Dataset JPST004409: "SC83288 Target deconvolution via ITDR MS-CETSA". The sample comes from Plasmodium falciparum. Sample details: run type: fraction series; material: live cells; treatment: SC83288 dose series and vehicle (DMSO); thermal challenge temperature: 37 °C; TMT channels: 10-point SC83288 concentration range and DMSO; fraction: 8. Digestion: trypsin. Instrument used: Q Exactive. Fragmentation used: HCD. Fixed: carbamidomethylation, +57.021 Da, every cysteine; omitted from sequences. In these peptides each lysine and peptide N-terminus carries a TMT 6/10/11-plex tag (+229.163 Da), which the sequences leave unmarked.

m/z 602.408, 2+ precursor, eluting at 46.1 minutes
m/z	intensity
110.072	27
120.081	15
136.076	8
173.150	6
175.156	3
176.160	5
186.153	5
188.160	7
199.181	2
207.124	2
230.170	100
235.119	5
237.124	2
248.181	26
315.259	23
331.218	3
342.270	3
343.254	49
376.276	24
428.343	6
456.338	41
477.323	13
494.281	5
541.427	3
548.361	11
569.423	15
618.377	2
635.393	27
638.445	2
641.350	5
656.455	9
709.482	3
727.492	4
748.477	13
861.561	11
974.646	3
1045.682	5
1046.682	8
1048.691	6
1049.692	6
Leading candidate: LLISATK (0.99)
Modified residues: only the fixed ones; Theoretical neutral mass: 1202.8004 Da; Intensity explained: 69%; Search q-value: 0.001; From protein: Alpha/beta-hydrolase, putative (PF3D7_1328500, A0A5K1K859); Organism: Plasmodium falciparum; Observed mass: 1202.801 Da
Fragment ions:
110.072	27	?
120.081	15	?
136.076	8	?
173.150	6	?
175.156	3	?
176.160	5	?
186.153	5	?
188.160	7	?
199.181	2	?
207.124	2	?
230.170	100	intact tag
235.119	5	?
237.124	2	?
248.181	26	?
315.259	23	a1
331.218	3	?
342.270	3	?
343.254	49	b1
376.276	24	y1
428.343	6	a2
456.338	41	b2
477.323	13	y2
494.281	5	?
541.427	3	a3
548.361	11	y3
569.423	15	b3
618.377	2	?
635.393	27	y4
638.445	2	b4-H2O
641.350	5	?
656.455	9	b4
709.482	3	b5-H2O
727.492	4	b5
748.477	13	y5
861.561	11	y6
974.646	3	?
1045.682	5	?
1046.682	8	?
1048.691	6	?
1049.692	6	?